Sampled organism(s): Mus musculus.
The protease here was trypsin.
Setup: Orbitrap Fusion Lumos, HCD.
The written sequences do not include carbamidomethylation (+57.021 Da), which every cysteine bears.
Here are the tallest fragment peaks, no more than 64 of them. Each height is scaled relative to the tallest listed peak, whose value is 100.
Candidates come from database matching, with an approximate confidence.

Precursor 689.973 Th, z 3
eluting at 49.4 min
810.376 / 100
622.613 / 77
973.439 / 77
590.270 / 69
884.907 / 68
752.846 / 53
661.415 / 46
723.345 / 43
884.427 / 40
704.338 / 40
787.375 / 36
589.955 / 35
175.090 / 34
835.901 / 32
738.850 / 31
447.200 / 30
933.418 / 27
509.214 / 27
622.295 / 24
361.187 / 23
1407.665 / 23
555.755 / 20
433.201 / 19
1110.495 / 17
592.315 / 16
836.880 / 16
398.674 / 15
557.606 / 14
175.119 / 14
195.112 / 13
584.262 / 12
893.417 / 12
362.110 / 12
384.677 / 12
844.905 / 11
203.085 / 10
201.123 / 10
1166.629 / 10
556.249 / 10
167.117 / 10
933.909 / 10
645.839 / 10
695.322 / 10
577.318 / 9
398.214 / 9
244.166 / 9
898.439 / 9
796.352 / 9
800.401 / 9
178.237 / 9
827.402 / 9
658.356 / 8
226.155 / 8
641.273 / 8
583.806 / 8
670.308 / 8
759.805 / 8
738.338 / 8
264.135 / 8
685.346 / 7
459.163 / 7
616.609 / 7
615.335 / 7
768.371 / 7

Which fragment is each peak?
internal PP-28 167.117; a2 175.090; y1 175.119; internal PP 195.112; internal SL 201.123; b2 203.085; internal PPS[+79.9663] 362.110; internal PPPS[+79.9663] 459.163; y4 509.214; y9^2+ 555.755; y5 622.295; y16^3+ 622.613; y12-18^2+ 695.322; y12^2+ 704.338; y6 723.345; y13-98^2+ 738.850; y14-98^2+ 787.375; y7 810.376; y15-98^2+ 835.901; y16-98^2+ 884.427; y16^2+ 933.418; y8 973.439; y9 1110.495; y12 1407.665

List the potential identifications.
AMPPPS[+79.9663]PSLHYSTLSCSR - confident